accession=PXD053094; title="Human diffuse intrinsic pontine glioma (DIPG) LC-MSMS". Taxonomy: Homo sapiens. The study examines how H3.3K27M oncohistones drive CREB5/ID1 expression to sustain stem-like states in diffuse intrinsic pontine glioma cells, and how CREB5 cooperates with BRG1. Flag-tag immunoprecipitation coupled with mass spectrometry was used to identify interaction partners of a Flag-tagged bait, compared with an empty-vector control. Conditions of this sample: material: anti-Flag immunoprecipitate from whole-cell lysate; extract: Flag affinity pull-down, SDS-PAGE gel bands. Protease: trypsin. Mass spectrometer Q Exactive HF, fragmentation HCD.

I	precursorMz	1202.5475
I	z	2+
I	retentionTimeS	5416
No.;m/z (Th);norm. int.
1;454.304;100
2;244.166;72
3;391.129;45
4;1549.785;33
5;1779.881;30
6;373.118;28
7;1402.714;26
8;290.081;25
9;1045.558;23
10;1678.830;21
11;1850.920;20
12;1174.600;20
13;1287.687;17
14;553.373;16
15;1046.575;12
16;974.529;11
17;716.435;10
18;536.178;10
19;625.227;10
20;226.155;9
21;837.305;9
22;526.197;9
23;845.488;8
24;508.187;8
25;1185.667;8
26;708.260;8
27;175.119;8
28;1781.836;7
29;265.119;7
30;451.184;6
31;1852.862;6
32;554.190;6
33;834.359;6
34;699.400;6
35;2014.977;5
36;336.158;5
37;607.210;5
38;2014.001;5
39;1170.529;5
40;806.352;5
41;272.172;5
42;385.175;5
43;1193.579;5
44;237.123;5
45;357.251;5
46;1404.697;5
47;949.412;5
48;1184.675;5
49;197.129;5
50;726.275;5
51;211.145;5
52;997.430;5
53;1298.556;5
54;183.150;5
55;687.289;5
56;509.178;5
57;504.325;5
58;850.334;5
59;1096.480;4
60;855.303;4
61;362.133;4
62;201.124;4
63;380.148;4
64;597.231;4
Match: unknown